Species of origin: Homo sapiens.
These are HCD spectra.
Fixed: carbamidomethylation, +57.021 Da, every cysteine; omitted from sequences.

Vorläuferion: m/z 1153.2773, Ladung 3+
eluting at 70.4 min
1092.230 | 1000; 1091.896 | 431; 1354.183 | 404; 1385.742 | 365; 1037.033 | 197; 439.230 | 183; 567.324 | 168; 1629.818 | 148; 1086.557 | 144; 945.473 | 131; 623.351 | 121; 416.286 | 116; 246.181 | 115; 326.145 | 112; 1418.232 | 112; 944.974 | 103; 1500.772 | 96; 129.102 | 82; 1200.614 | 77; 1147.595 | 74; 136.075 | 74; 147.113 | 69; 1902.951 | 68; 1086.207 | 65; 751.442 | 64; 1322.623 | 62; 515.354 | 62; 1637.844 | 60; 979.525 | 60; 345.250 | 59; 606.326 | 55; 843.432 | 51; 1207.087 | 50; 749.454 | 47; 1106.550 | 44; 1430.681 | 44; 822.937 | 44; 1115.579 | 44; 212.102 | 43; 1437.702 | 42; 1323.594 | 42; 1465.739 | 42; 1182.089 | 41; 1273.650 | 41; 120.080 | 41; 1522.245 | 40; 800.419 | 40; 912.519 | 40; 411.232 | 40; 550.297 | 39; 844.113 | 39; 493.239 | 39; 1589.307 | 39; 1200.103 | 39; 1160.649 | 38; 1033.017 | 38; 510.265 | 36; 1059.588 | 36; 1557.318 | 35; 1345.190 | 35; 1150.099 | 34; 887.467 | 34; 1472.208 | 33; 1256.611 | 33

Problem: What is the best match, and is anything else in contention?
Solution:
* LAPNNLKPVVAEFYGSKEDPQTFYYAVAVVK | 99%

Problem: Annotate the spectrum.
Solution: 147.11 is y1, 246.18 is y2, 345.25 is y3, 416.29 is y4, 515.35 is y5, 749.45 is y7, 912.52 is y8, 1059.59 is y9, 1385.74 is y12, 1500.77 is y13, 1629.82 is y14, 1033.02 is y18++, 1106.55 is y19++, 1354.18 is y24++, 1418.23 is y25++, 1091.90 is y29+++, 1115.58 is y30+++, 510.27 is b5, 623.35 is b6, 751.44 is b7, 979.53 is b18++, 1037.03 is b19++, 1200.10 is b22++, 1273.65 is b23++, 129.10 is y1-H2O, 1345.19 is y24-H2O++, 493.24 is b5-NH3, 606.33 is b6-NH3, 1147.60 is p-NH3+++, 212.10 is internal PN, 326.15 is internal PNN, 439.23 is internal PNNL, 567.32 is internal PNNLK, 120.08 is F immonium, 136.08 is Y immonium, 1092.23 is y29+++ isotope, 1200.61 is b22++ isotope